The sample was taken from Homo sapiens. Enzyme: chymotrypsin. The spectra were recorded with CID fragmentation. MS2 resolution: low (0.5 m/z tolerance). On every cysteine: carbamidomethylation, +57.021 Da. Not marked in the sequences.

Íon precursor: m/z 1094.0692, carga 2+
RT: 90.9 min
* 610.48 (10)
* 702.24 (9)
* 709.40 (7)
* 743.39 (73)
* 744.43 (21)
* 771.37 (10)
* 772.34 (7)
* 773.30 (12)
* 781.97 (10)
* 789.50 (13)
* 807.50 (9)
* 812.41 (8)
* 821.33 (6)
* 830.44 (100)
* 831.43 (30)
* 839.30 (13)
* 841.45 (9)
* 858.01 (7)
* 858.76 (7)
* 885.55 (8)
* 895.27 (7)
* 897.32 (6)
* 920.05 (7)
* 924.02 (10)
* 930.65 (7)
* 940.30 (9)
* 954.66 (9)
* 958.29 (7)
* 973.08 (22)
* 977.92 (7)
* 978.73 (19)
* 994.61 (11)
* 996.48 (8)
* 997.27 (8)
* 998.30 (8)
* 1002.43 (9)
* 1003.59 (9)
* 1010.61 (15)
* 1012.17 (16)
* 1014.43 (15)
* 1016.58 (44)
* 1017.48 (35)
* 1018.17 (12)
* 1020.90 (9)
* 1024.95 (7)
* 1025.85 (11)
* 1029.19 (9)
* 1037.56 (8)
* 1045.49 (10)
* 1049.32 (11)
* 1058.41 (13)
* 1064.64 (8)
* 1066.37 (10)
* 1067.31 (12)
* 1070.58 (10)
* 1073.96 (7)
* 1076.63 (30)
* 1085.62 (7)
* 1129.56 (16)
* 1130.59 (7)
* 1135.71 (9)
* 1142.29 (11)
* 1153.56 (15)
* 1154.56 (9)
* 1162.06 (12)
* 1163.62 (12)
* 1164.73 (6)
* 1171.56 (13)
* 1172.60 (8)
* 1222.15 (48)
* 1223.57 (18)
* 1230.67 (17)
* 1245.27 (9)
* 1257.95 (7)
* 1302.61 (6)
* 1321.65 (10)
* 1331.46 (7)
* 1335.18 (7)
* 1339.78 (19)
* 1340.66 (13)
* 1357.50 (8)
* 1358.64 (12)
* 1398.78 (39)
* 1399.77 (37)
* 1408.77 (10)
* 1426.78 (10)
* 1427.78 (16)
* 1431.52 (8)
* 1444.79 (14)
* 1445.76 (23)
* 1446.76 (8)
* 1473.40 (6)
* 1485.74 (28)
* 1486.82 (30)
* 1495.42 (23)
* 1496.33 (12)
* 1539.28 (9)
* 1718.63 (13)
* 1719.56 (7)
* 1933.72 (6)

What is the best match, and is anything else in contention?
EIVMTQSPATLSVSPGERATL (0.99)

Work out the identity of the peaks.
702.24: b6
743.39: y7
744.43: y7 M+1
771.37: b7-18
789.50: b7
807.50: y16^2+
812.41: y8-18
830.44: y8
831.43: y8 M+1
858.01: y17^2+
973.08: y19^2+
1016.58: y10
1017.48: y10 M+1
1058.41: b10
1129.56: y11
1130.59: y11 M+1
1153.56: b11-18
1171.56: b11
1172.60: b11 M+1
1230.67: y12
1339.78: b13-18
1398.78: y14
1399.77: y14 M+1
1426.78: b14-18
1427.78: b14-17
1444.79: b14
1485.74: y15
1486.82: y15 M+1

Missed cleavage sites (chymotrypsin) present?
Missed cleavages: 1; C-terminal to L11.

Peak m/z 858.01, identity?
The signal at m/z 858.01 corresponds to y17^2+, namely the last 17 residues (TQSPATLSVSPGERATL), charge 2+.

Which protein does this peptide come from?
Immunoglobulin kappa variable 3D-15 (IGKV3D-15, A0A087WSY6), residues 21 to 41; the same sequence is also encoded elsewhere (other genes: 1).

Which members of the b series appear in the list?
b6, b7, b10, b11 and b14.